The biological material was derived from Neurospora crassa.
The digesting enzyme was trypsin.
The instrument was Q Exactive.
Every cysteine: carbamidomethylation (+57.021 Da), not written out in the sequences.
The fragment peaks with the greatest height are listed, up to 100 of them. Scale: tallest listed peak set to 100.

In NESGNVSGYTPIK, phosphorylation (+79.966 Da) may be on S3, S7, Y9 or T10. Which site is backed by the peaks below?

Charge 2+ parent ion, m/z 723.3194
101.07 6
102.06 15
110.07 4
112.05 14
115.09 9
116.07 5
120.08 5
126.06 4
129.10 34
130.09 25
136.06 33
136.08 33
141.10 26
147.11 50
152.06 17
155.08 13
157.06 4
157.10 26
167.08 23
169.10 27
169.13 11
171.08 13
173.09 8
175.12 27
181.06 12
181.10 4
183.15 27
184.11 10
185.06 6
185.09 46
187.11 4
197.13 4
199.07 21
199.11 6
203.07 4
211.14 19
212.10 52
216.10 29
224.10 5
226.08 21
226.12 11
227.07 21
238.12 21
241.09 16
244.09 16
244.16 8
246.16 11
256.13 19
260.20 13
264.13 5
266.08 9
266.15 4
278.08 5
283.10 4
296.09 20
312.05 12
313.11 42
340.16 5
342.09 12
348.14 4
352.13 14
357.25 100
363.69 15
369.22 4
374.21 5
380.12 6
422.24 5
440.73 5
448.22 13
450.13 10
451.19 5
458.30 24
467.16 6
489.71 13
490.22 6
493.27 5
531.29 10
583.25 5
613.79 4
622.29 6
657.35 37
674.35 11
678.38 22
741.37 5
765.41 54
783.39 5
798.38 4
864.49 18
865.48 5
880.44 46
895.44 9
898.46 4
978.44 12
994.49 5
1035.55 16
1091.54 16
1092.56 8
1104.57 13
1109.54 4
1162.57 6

Assigned site S3: NES[Phospho]GNVSGYTPIK. Fits S3, not S7: y7 at 765.41 and y10 at 1035.55. The evidence from y6 at 678.38, y7 at 765.41 and y10 at 1035.55 fits S3 and not Y9. The site that agrees with y4 at 458.30, y6 at 678.38 and y7 at 765.41 is S3 and not T10.

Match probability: 99%
Assignments:
Imm-E: 102.06
y1-H2O: 129.10
y1-NH3: 130.09
Imm-Y: 136.08
y1: 147.11
a2: 216.10
b2-H2O: 226.08
b2-NH3: 227.07
b2: 244.09
y2: 260.20
b3-H3PO4: 313.11
y3: 357.25
y4: 458.30
b6-H3PO4: 583.25
y6: 678.38
y7: 765.41
y10: 1035.55
y11-H3PO4: 1104.57